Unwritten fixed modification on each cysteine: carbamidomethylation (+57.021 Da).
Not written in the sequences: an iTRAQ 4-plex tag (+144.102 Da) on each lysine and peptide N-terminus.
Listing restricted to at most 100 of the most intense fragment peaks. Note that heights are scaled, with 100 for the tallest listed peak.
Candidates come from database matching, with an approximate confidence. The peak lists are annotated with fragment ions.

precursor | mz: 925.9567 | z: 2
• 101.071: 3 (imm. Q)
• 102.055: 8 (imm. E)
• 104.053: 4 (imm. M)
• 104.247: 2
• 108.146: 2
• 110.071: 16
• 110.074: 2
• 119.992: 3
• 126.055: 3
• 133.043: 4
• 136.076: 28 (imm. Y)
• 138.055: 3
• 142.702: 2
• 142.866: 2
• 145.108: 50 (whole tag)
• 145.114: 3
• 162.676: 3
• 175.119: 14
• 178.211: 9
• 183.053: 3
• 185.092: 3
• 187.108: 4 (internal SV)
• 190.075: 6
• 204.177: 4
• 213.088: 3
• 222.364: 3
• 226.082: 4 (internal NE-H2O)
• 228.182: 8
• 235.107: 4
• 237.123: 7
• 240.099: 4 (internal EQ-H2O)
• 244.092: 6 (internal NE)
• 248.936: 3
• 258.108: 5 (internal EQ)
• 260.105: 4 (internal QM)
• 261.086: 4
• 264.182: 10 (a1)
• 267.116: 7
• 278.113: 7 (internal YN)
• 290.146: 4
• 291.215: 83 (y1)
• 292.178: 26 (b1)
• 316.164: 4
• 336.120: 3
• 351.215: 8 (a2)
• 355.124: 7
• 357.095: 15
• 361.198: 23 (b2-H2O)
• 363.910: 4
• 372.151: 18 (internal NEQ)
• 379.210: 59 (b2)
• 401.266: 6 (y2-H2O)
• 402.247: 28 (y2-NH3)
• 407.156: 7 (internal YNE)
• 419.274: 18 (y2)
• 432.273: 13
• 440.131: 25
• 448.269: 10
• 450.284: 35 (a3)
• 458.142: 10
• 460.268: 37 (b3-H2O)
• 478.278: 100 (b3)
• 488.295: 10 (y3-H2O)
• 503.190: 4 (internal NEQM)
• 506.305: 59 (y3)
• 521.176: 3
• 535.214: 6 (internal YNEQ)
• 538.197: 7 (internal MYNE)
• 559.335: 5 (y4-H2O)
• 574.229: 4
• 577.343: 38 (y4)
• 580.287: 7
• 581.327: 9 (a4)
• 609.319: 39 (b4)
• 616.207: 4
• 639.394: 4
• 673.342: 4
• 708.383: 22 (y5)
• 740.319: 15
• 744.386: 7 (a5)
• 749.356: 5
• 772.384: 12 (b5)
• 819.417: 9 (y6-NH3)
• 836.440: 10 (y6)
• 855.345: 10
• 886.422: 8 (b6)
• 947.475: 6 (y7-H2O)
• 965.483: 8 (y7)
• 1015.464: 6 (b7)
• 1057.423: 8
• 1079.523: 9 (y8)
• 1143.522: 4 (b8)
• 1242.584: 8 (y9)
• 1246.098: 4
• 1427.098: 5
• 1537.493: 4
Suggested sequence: FSVMYNEQMASQK (very high, 99%)
PTMs: only the fixed ones | Formula: C75[13C]6H127N19[15N]2O24S2 | Mass error: +2.3 ppm | Matched intensity: 75% | Protein: UbiE1 (Tmt1a, Q1XG79) | Precursor neutral mass: 1849.899 Da | Order not fixed by the main ion series: none

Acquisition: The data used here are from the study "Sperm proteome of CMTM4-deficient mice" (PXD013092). Source species: Mus musculus. Protein digestion was performed with trypsin. The measurements were made on Q Exactive.